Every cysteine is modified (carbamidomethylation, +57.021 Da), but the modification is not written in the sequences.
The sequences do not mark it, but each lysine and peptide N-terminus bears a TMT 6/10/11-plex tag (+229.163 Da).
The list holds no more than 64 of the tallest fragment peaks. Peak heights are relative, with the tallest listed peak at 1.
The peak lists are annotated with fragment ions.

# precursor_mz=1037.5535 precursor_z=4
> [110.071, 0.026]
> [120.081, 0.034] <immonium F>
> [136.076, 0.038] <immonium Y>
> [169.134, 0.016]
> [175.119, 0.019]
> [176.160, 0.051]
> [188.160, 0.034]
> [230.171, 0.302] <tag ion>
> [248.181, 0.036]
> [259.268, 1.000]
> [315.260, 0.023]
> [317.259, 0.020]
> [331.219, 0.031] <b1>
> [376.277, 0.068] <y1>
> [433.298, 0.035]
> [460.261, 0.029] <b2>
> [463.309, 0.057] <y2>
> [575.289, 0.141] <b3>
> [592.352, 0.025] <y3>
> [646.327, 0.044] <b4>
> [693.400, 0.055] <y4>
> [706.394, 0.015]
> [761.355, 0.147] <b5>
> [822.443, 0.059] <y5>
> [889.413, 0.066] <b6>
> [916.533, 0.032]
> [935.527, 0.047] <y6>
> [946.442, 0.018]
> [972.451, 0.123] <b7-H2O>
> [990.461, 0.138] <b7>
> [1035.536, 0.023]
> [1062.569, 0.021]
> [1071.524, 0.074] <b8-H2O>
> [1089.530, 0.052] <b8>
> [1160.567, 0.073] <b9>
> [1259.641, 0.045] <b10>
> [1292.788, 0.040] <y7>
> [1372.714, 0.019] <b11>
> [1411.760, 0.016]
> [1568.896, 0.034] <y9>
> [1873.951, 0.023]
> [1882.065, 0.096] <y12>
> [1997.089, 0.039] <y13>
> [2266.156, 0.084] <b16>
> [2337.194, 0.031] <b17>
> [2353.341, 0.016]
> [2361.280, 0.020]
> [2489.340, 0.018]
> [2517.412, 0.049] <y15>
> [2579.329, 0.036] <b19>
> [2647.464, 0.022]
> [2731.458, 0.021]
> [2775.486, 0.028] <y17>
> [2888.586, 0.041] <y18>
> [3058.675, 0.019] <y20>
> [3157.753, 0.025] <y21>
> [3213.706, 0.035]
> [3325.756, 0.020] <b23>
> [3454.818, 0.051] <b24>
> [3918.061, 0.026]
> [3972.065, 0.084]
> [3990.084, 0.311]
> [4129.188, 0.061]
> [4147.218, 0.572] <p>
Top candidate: TEDADQTVAVLEEYKDALEFEKIETESK (very high, 99%)
Molecular formula: C172[13C]16H300N36[15N]4O63
Theoretical neutral mass: 4146.1919 Da
Matched intensity: 58%
Bond coverage: 23 of 27
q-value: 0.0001
Precursor neutral mass: 4146.185 Da
Order taken from the database: Y14-K15, L18-E19, F20-E21

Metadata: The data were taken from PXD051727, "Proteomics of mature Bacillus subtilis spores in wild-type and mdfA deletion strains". The biological material was derived from Bacillus subtilis PY79. Cleavage enzyme: trypsin. The instrument used was Orbitrap Fusion.